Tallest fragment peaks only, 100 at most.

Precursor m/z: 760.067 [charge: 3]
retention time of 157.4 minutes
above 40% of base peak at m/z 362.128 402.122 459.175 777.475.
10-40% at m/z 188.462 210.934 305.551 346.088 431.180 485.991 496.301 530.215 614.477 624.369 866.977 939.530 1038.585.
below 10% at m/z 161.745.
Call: C[+39.9949]MALAQLLVEQNFPAIAIHR
Confidence: 40%
Also possible: none of these (60%)
Peak assignments:
346.09,b3
431.18,a4
459.18,b4
496.30,y4
530.22,b5
777.48,y7
1038.59,y9

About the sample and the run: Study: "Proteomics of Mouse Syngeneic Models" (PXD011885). The sample is from Mus musculus. Sample conditions: strain: A20; tumor type: B cell lymphoma; extract: membrane-enriched fraction. For digestion, trypsin was used. The spectra come from Q Exactive, and fragmentation was by HCD.